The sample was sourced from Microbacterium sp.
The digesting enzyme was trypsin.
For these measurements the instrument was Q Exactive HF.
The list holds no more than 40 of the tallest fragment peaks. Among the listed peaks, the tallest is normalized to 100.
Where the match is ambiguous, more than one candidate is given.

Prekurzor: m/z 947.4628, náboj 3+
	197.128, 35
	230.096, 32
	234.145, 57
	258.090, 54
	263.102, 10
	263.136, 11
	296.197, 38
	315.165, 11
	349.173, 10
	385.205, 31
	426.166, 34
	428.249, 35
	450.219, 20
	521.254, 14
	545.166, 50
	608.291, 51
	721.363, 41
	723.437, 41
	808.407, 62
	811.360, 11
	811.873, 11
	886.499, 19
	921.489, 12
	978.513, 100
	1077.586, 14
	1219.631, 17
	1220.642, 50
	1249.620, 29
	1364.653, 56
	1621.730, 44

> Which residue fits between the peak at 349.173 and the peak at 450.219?
Gap of 101.046 observed, consistent with residue mass 101.048 for threonine (T).

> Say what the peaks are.
* 197.13 = internal PV
* 230.10 = internal PC(cam)-CO
* 234.15 = y(2)
* 258.09 = internal PC(cam)
* 263.10 = internal FD
* 263.14 = internal VY
* 296.20 = internal PVV
* 315.17 = b(3)
* 349.17 = y(3)
* 385.21 = internal DVGL
* 426.17 = internal YFD
* 428.25 = b(4)
* 450.22 = y(4)
* 521.25 = y(5)
* 545.17 = internal PC(cam)DGD
* 608.29 = y(6)
* 721.36 = y(7)
* 723.44 = b(7)
* 808.41 = y(8)
* 811.36 = y(16)++
* 886.50 = b(8)
* 921.49 = y(9)
* 978.51 = y(10)
* 1077.59 = y(11)
* 1219.63 = b(11)
* 1249.62 = y(13)
* 1364.65 = y(14)
* 1621.73 = y(16)

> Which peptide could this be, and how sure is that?
AKDIPVVYFDAPC(cam)DGDVGLSLSATDSK (confidence 99%)

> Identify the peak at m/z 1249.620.
For m/z 1249.620, the assignment is y(13): the last 13 residues (GDVGLSLSATDSK), charge 1+.